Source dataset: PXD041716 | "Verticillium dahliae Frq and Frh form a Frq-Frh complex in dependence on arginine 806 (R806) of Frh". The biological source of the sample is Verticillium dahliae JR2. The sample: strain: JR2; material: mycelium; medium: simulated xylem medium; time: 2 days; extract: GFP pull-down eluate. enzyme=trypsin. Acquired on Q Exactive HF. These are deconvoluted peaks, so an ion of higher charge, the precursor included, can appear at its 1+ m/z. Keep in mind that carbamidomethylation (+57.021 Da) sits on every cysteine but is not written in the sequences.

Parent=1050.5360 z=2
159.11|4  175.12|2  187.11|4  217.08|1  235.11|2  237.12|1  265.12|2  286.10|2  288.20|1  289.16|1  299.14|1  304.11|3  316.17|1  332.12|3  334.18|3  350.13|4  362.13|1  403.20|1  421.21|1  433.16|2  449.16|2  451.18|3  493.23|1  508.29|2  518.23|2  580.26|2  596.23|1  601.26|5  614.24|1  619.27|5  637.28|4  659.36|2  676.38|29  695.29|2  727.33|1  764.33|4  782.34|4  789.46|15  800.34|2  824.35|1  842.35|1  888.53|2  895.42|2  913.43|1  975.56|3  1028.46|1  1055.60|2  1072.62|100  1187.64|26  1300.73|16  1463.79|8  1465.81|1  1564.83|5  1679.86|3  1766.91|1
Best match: SVFSDTYLDPSVLPAGYIR
Estimated probability: 0.99
Molecular formula: C97H146N22O30 | Monoisotopic mass: 2099.0575 Da | Matched intensity: 91% | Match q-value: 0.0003 | Residues whose order the peaks leave open: S1-V2, P14-A15, G16-Y17
Ion assignments: 159.11 -> a2, 175.12 -> y1, 187.11 -> b2, 217.08 -> int. DT, 235.11 -> int. FS, 237.12 -> int. TY-CO, 265.12 -> int. TY, 286.10 -> int. SDT-H2O, 288.20 -> y2, 304.11 -> int. SDT, 316.17 -> b3-H2O, 332.12 -> int. FSD-H2O, 334.18 -> b3, 350.13 -> int. FSD, 403.20 -> b4-H2O, 421.21 -> b4, 451.18 -> int. FSDT, 493.23 -> int. DTYL, 508.29 -> y4, 518.23 -> b5-H2O, 619.27 -> b6-H2O, 637.28 -> b6, 676.38 -> y6, 782.34 -> b7-H2O, 789.46 -> y7, 800.34 -> b7, 888.53 -> y8, 895.42 -> b8-H2O, 913.43 -> b8, 975.56 -> y9, 1028.46 -> b9, 1055.60 -> y10-NH3, 1072.62 -> y10, 1187.64 -> y11, 1300.73 -> y12, 1463.79 -> y13, 1564.83 -> y14, 1679.86 -> y15, 1766.91 -> y16